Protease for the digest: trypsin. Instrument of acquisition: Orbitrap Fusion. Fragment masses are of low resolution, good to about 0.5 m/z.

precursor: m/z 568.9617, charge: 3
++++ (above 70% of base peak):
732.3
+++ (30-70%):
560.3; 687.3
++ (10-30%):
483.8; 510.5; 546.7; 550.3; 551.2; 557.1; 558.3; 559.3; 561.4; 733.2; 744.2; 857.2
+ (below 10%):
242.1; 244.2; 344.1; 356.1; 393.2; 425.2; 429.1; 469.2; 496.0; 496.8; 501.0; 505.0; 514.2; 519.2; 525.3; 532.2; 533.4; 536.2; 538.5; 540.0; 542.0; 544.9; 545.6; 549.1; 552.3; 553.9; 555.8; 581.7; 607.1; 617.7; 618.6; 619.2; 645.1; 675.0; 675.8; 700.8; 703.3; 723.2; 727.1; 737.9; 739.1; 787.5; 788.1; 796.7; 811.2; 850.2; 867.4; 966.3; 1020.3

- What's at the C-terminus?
  It is lysine (K).

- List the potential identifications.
    LQNLFAQHGTVYDAK (confidence 99%)

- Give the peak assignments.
  b2 (242.1) | b3 (356.1) | b4 (469.2) | b10++ (555.8) | y11++ (619.2) | b6 or b12++ (687.3) | y13++ (732.3) | b13++ (744.2)

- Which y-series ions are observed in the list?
  y11 and y13.

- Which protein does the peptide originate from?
  RRM domain-containing protein (KP509_23G030100, A0A8T2S0Q3), residues 227 to 241.

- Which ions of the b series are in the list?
  b2, b3, b4, b10 and b13.

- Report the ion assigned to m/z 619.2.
  For m/z 619.2, the assignment is y11++: the last 11 residues (FAQHGTVYDAK), charge 2+.